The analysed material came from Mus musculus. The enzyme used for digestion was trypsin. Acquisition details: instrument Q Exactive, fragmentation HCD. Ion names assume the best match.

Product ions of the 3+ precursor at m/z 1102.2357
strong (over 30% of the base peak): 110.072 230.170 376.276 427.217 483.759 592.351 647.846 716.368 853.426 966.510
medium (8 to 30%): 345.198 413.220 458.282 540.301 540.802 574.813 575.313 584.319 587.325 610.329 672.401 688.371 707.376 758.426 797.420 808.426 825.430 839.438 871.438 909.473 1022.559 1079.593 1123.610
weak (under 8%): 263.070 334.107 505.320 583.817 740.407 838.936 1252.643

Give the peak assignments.
y(1) +K(tmt) 376.276
y(2) +E 505.320
y(3) +S 592.351
y(4) +D 707.376
y(5) +T 808.426
y(6) +T 909.473
y(7) +I 1022.559
y(8) +T 1123.610
y(9) +E 1252.643
b(1) +(tmt)-D 345.198
b(2) +L 458.282
b(3) +E 587.325
b(4) +E 716.368
b(5) +H 853.426
b(5)²⁺ 427.217
b(6) +I 966.510
b(6)²⁺ 483.759
b(7) +I 1079.593
b(7)²⁺ 540.301
b(8)²⁺ +S 583.817
b(10)²⁺ +AG 647.846
b(13)²⁺ +LAD 797.420
b(8)-H2O²⁺ 574.813
b(9)-H2O²⁺ 610.329
a(4) 688.371
a(5) 825.430
DM(ox) internal 263.070
ADM(ox) internal 334.107
imm H 110.072
whole tag 230.170
b(7)²⁺ iso1 540.802
b(8)-H2O²⁺ iso1 575.313

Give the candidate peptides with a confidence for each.
- (tmt)-DLEEHIISAGLADM(ox)VAAAETITTDSEK(tmt) [near certain]

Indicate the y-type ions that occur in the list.
y1, y2, y3, y4, y5, y6, y7, y8 and y9.

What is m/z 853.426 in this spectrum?
Ion: b(5). m/z: 853.426. Corresponds to the first 5 residues (DLEEH), charge 1+.

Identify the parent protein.
Cullin-5 (Cul5, Q9D5V5), residues 313 to 339.